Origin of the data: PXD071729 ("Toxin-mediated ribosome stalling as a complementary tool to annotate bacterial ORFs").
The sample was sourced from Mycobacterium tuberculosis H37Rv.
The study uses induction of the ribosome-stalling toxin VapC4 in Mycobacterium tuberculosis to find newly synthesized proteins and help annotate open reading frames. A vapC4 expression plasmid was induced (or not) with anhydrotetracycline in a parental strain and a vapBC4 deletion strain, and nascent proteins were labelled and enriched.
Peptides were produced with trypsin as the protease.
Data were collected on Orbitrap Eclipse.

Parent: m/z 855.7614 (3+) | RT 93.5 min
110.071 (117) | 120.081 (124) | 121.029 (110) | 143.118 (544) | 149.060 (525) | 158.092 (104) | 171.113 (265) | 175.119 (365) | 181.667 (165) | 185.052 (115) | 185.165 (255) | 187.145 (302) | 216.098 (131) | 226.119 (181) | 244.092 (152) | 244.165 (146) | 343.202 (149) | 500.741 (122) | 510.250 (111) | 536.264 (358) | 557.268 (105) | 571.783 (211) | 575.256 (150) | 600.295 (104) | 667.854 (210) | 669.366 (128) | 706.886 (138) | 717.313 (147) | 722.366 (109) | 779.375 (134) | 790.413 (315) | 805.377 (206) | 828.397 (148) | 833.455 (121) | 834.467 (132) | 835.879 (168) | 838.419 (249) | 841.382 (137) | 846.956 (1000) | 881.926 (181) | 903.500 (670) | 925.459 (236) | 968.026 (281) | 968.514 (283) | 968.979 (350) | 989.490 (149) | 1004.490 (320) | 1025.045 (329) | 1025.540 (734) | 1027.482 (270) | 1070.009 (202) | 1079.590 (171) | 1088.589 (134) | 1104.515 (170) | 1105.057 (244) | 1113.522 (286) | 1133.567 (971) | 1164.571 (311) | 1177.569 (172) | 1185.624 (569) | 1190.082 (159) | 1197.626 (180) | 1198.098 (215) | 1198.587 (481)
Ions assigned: 110.071 -> immonium H, 143.118 -> a2, 158.092 -> y1-NH3, 171.113 -> b2, 175.119 -> y1, 790.413 -> y13++, 841.382 -> b15-NH3++, 846.956 -> y14++, 903.500 -> y15++, 968.026 -> y16++, 1025.045 -> y17++, 1025.540 -> y17++ 13C, 1079.590 -> y9, 1105.057 -> y18++, 1133.567 -> y19++, 1198.098 -> y20++
Shortlist:
1. GLEGC(cam)NEILNETRPDVLETIHR (good, 90%)
Molecular formula: C107H177N33O38S
Error: -1.1 ppm
Explained intensity: 40%
Backbone bonds with an ion: 10 of 21
From protein: Methionine synthase (metH, O33259)
Position in protein: 44-65
Measured neutral mass: 2564.262 Da
Residues whose order the peaks leave open: G1-L2, N10-R13, P14-H21